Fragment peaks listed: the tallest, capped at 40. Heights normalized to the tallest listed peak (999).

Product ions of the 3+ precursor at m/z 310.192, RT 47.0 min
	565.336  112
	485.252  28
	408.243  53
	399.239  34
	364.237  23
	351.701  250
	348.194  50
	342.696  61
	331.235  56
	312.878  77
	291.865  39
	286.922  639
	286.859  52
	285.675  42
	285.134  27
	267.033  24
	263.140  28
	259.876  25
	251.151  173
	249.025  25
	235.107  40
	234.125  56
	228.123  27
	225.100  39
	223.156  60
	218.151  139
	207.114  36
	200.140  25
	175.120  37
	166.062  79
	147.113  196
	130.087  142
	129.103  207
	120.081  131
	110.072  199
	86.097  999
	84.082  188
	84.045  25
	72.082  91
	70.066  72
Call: LLHSFLAK
ID confidence: near certain
Modifications: none | Theoretical neutral mass: 927.5542 Da | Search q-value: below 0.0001 | Source protein: Acyl-coenzyme A thioesterase 9, mitochondrial (ACOT9, Q9Y305) | Residues: 66-73 | Neutral mass: 927.554 Da | Order taken from the database: S4-F5
Labelled peaks: y(1)+ 147.113, y(2)+ 218.151, y(3)+ 331.235, y(5)+ 565.336, y(6)++ 351.701, y(7)++ 408.243, b(3)+ 364.237, y(1)-H2O+ 129.103, y(1)-NH3+ 130.087, y(2)-H2O+ 200.140, y(6)-H2O++ 342.696, y(7)-H2O++ 399.239, internal SF-CO 207.114, internal LH-CO 223.156, internal HS 225.100, internal SF 235.107, internal LH 251.151, internal SFL 348.194, internal LHSF 485.252, imm K-NH3 84.082, imm L/I 86.097, imm H 110.072, imm F 120.081

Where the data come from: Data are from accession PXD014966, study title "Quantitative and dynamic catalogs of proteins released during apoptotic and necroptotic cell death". The sample was taken from Homo sapiens. Enzymatic digestion was performed using trypsin. Precursors were fragmented using HCD.